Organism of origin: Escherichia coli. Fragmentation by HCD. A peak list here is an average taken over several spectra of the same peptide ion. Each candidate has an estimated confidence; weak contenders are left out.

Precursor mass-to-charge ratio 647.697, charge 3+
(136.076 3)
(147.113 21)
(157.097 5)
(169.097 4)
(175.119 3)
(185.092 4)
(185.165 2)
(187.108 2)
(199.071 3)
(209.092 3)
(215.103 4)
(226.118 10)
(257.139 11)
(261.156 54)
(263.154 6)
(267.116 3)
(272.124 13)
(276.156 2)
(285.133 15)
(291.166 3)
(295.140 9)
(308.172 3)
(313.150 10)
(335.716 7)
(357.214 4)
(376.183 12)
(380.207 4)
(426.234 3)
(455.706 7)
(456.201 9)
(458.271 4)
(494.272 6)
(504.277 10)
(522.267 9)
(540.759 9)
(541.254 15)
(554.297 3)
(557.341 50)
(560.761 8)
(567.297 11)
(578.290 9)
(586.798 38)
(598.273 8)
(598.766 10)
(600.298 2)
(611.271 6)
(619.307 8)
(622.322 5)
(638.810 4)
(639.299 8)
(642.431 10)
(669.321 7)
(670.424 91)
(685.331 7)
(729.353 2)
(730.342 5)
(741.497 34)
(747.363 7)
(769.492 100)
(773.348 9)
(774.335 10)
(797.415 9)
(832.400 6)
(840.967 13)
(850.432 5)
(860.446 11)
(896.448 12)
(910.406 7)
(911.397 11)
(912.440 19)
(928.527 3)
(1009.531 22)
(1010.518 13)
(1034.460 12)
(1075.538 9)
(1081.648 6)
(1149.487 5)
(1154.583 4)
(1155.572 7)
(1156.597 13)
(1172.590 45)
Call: RVTTVLVPSQLQDKN[+0.9840]NK
Probability: 0.98
Lower-ranked matches: none
Bonds covered: 12 of 16
Residues whose order the peaks leave open: R1-T4, S9-Q10
What each peak is:
| m/z | ion |
|---|---|
| 147.113 | y1+ |
| 157.097 | internal-PS-CO |
| 185.092 | internal-PS |
| 261.156 | y2+ |
| 295.140 | internal-PSQ-H2O |
| 313.150 | internal-PSQ |
| 335.716 | b6++ |
| 376.183 | y3+ |
| 426.234 | internal-PSQL |
| 458.271 | b4+ |
| 504.277 | y4+ |
| 554.297 | internal-PSQLQ |
| 557.341 | b5+ |
| 578.290 | y10-NH3++ |
| 586.798 | y10++ |
| 619.307 | y5+ |
| 642.431 | a6+ |
| 669.321 | internal-PSQLQD |
| 670.424 | b6+ |
| 729.353 | y6-H2O+ |
| 730.342 | y6-NH3+ |
| 741.497 | a7+ |
| 747.363 | y6+ |
| 769.492 | b7+ |
| 840.967 | b15++ |
| 860.446 | y7+ |
| 1075.538 | y9+ |
| 1154.583 | y10-H2O+ |
| 1155.572 | y10-NH3+ |
| 1172.590 | y10+ |